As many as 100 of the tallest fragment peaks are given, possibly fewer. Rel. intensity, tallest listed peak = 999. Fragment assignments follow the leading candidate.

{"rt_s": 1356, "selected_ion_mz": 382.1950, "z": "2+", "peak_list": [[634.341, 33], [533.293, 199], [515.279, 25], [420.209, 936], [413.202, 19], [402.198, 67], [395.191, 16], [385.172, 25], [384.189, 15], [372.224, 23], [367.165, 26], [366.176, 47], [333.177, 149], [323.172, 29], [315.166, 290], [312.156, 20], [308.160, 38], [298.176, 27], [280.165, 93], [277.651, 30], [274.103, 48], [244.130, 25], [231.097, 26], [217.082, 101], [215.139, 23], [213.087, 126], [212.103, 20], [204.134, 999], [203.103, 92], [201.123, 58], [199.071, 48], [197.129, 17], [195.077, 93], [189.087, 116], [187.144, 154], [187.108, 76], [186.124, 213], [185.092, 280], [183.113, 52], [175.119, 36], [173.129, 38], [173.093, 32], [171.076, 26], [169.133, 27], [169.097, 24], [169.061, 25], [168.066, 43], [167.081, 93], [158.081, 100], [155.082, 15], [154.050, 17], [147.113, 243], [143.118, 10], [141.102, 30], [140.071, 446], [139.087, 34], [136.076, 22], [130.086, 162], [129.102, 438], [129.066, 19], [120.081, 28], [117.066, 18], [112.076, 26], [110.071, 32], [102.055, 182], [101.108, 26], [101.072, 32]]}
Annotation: 147.113 [y1 +K] | 204.134 [y2 +G] | 333.177 [y3 +E] | 420.209 [y4 +S] | 533.293 [y5 +I] | 634.341 [y6 +T] | 231.097 [b2 +ET] | 129.102 [y1-H2O] | 130.086 [y1-NH3] | 186.124 [y2-H2O] | 187.108 [y2-NH3] | 315.166 [y3-H2O] | 402.198 [y4-H2O] | 515.279 [y5-H2O] | 213.087 [b2-H2O] | 413.202 [b4-H2O] | 102.055 [a1] | 203.103 [a2] | 173.129 [IS-CO internal] | 183.113 [IS-H2O internal] | 187.144 [TI-CO internal] | 189.087 [SE-CO internal] | 197.129 [TI-H2O internal] | 199.071 [SE-H2O internal] | 201.123 [IS internal] | 215.139 [TI internal] | 217.082 [SE internal] | 274.103 [SEG internal] | 101.108 [K immonium]
Best hit: ETISEGK (prob. 99%)
Molecular formula: C31H54N8O14
Share of listed intensity explained: 72%
Bond coverage: 6 of 6
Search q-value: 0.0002
From protein: Myelin-oligodendrocyte glycoprotein (Mog, Q61885)
Residues: 102-108
Protein's organism: Mus musculus
Measured neutral mass: 762.375 Da
Order not fixed by the main ion series: none

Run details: The material is from Mus musculus. Sample conditions: strain: C57BL/6J; material: hippocampus; time: 7 days after status epilepticus induction. For digestion, trypsin was used. The measurements were made on Q Exactive.